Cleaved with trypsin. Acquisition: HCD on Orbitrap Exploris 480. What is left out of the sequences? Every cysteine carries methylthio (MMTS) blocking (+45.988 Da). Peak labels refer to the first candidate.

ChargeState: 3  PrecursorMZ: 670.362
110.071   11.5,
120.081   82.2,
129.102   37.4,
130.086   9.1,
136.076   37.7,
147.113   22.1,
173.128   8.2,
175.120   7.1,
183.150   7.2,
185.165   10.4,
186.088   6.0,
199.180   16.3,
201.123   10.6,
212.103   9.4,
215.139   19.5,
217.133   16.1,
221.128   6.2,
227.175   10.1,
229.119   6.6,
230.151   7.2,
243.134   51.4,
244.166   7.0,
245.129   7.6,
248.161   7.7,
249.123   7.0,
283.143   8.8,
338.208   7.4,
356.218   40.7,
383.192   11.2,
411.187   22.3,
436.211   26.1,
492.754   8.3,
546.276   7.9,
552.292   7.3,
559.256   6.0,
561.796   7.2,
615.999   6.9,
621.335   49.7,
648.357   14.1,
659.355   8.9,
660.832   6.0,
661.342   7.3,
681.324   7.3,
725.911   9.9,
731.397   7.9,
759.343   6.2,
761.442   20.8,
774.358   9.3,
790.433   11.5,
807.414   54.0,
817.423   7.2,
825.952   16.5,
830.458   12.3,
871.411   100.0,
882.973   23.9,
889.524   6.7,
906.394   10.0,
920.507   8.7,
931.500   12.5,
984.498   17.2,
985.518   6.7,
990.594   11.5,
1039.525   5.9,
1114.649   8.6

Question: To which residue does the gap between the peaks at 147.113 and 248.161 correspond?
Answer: The spacing comes out at 101.048. That corresponds to threonine (T), residue mass 101.048.

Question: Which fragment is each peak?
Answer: 120.081 [Imm-F], 129.102 [y1-H2O], 130.086 [y1-NH3], 147.113 [y1], 217.133 [a2], 230.151 [y2-H2O], 245.129 [b2], 248.161 [y2], 283.143 [internal PNA], 559.256 [b5], 621.335 [y17+++], 648.357 [y6], 725.911 [y13++], 759.343 [b7-H2O], 761.442 [y7], 790.433 [y14++], 825.952 [y15++], 882.973 [y16++], 906.394 [b8], 931.500 [y17++]

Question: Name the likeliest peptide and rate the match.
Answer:
* FPNAEFAEITKLATDLTK [almost certain, 99%]